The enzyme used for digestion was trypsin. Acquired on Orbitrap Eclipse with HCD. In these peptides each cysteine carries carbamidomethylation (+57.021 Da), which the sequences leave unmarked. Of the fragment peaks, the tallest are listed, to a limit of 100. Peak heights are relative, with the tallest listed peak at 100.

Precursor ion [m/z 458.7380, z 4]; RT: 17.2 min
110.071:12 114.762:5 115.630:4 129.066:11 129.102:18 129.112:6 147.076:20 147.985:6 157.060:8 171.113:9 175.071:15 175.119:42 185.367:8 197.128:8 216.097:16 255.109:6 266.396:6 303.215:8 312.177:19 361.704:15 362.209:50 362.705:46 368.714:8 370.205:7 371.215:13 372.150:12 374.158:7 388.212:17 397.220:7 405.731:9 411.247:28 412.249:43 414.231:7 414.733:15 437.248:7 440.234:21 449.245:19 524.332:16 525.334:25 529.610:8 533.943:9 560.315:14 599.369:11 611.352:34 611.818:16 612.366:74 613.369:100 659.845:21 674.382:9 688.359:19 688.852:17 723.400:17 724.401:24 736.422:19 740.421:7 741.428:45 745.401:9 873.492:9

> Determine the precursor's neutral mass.
1830.923 Da. Working: subtract the proton mass 1.00728 from the m/z, then multiply by 4.

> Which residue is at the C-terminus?
R, that is, arginine.

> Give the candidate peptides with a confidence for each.
- AGSQLGPGYQHHAQPKR	0.99

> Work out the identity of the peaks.
y1 = 175.119 | y2 = 303.215 | y5 = 599.369 | y6 = 736.422 | y6++ = 368.714 | y7 = 873.492 | y7++ = 437.248 | y11++ = 659.845 | y11+++ = 440.234 | y12++ = 688.359 | b2 = 129.066 | b3 = 216.097 | immonium H = 110.071